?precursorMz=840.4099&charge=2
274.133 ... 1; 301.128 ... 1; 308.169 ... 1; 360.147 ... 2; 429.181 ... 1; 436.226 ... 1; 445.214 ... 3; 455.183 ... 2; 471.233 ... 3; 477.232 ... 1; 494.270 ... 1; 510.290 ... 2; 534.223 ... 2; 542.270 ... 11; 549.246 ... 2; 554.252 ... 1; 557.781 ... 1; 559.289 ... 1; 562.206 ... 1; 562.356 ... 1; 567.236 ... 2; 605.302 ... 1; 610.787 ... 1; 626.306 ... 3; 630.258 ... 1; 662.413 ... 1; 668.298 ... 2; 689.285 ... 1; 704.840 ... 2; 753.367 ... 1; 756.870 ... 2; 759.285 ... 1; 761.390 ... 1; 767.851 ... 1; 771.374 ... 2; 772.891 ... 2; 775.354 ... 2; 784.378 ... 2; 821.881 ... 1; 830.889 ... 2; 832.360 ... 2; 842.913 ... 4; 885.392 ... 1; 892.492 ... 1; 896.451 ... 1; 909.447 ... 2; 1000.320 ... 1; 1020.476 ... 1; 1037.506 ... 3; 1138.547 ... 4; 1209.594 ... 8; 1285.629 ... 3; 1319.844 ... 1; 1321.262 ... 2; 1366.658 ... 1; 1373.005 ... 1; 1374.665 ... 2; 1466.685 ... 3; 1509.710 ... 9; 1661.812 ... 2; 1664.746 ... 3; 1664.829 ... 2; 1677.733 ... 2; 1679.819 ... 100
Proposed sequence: LGHYATQLQNTYDR, 99%
Modifications: none | Elemental formula: C73H110N22O24 | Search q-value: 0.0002 | From protein: Signal transducer and activator of transcription 5B (STAT5B, P51692) | Taxon: Homo sapiens
What each peak is: [(308.169, "b3"), (471.233, "b4"), (542.270, "b5"), (554.252, "y4"), (605.302, "y10^2+"), (668.298, "y5"), (753.367, "b13^2+"), (771.374, "b7"), (775.354, "y13-NH3^2+"), (909.447, "y7"), (1020.476, "y8-NH3"), (1037.506, "y8"), (1138.547, "y9"), (1209.594, "y10"), (1509.710, "y12"), (1679.819, "p")]

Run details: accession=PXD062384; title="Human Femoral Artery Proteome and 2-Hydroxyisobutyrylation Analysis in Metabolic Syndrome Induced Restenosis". Sample from Homo sapiens. Protease: trypsin. The mass spectrometer was timsTOF Pro. Processing: isotope clusters collapsed and converted to charge 1; other peaks left as measured.